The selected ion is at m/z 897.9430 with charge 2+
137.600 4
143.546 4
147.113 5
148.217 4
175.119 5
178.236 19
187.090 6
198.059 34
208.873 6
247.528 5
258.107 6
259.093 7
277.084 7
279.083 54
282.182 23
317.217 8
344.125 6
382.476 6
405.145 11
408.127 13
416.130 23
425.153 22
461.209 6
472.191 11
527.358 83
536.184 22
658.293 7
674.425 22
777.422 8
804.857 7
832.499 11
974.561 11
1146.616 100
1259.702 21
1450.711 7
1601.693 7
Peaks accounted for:
ion	m/z
y1	147.113
y3	317.217
y5	527.358
y6	674.425
y8	832.499
y10	974.561
y12	1146.616
y13	1259.702
b2	279.083
b3	408.127
b4	536.184
b3-CH4SO	344.125
internal EQ	258.107
internal PLA	282.182
Top candidate: M[Oxidation]MEQIGDAASAFPLAVK (confidence 0.50) / MM[Oxidation]EQIGDAASAFPLAVK (confidence 0.45)
The fragments leave the site open.
Neutral mass: 1793.871 Da

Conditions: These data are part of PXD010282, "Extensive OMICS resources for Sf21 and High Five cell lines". The study covers Spodoptera frugiperda and Trichoplusia ni. Experimental condition: strain: High Five; material: cells; extract: tryptic peptides, high pH reversed-phase prefractionated; method: MaxQuant Andromeda peak list, HCD FTMS. Peptides were generated by digestion with trypsin. Where isotope peaks gave a fragment's charge, it was converted to its singly charged m/z.